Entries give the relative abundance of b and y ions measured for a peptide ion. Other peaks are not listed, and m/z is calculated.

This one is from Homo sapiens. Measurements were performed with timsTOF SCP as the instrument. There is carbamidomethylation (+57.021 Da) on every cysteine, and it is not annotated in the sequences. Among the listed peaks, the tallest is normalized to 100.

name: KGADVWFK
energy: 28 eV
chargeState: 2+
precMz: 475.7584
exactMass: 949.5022
mz: [294.181,471.256,480.261,579.329,657.336,694.356,765.393,804.404,822.414]
ab: [99,98,72,83,89,55,49,61,100]
label: ["y2","b5","y3","y4","b6","y5","y6","b7","y7"]

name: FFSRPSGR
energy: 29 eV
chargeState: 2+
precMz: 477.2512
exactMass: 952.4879
mz: [295.144,416.225,538.277,572.326,635.330,779.383,806.427]
ab: [55,100,38,51,21,29,43]
label: ["b2","y4","b4","y5","b5","b7","y7"]

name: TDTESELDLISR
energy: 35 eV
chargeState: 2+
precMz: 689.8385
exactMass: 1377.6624
mz: [217.082,262.151,318.130,375.235,447.172,488.319,534.204,603.346,663.247,716.430,845.473,932.505,1004.442,1061.547,1162.595]
ab: [56,45,23,45,33,34,38,100,41,50,74,37,29,18,67]
label: ["b2","y2","b3","y3","b4","y4","b5","y5","b6","y6","y7","y8","b9","y9","y10"]

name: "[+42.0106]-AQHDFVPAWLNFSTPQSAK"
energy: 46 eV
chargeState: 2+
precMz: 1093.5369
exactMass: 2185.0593
mz: [379.172,494.199,530.293,631.341,641.268,740.336,1094.505,1207.589]
ab: [38,78,100,21,74,19,37,16]
label: ["b3","b4","y5","y6","b5","b6","b9","b10"]

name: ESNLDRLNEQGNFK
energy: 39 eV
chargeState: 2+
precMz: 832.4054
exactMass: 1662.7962
mz: [294.181,465.246,593.304,828.421,836.390,1071.506,1105.575,1370.630]
ab: [54,51,72,69,100,56,49,10]
label: ["y2","y4","y5","b7","y7","b9","y9","b12"]

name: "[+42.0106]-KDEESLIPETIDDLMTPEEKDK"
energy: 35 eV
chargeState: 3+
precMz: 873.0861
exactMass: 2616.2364
mz: [477.743,489.234,542.264,592.788,648.320,717.345,745.373,767.869,832.390,886.419,954.478,1083.520,1184.568,1236.073,1433.683]
ab: [72,67,91,100,73,83,68,69,60,84,79,34,15,6,41]
label: ["b8++","y8++","b9++","b10++","y5","y12++","y6","y13++","y14++","b15++","b8","b9","b10","b21++","y12"]

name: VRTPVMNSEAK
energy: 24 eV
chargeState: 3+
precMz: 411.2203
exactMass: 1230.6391
mz: [256.177,347.193,357.224,434.225,454.277,548.267,553.346,566.793,679.308,684.386,778.376,798.429]
ab: [83,43,32,25,17,85,41,39,100,45,36,28]
label: ["b2","y3","b3","y4","b4","y5","b5","y10++","y6","b6","y7","b7"]

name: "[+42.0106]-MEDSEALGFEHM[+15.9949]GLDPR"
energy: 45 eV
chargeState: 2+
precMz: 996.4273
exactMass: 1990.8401
mz: [272.172,387.199,557.304,705.240,970.441]
ab: [100,58,65,88,33]
label: ["y2","y3","y5","b6","y8"]

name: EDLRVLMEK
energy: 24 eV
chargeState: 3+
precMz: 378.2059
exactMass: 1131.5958
mz: [276.155,388.228,407.196,444.770,502.284,514.262,520.280,613.330,619.348,857.455]
ab: [69,98,88,67,73,78,100,42,36,46]
label: ["y2","y6++","y3","y7++","y8++","b4","y4","b5","y5","b7"]

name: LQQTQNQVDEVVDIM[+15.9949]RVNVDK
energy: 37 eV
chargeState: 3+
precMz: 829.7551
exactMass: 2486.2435
mz: [370.208,553.287,599.315,944.975,1055.512,1059.528,1123.558]
ab: [77,100,76,69,81,72,56]
label: ["b3","y9++","b5","y16++","b9","y18++","y19++"]

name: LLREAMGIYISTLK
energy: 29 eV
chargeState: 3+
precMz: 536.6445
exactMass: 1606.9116
mz: [361.245,386.213,442.755,448.277,561.361,583.356,714.397,724.424,731.410,747.921,771.418,837.508,884.502,894.529,1047.566]
ab: [72,74,36,98,56,61,44,84,14,100,52,32,38,38,37]
label: ["y3","b7++","b8++","y4","y5","b5","b6","y6","b13++","y13++","b7","y7","b8","y8","b9"]

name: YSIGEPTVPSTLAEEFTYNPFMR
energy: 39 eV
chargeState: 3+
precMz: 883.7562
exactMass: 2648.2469
mz: [421.208,453.228,550.251,550.281,602.776,664.324,667.298,748.351,827.387,847.420,901.925,928.435,1050.509,1075.503,1132.552,1204.546,1333.588]
ab: [18,94,65,76,100,61,78,54,71,53,91,79,88,33,76,8,41]
label: ["b4","y3","b5","y4","y9++","y5","y10++","b7","y6","b8","y15++","y7","y18++","y8","b11","y9","y10"]

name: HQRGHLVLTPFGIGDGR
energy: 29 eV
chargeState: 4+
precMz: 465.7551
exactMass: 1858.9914
mz: [404.189,414.733,521.799,574.294,616.306,721.363,729.390]
ab: [56,45,100,68,92,59,74]
label: ["y4","b7++","b9++","y6","b5","y7","b6"]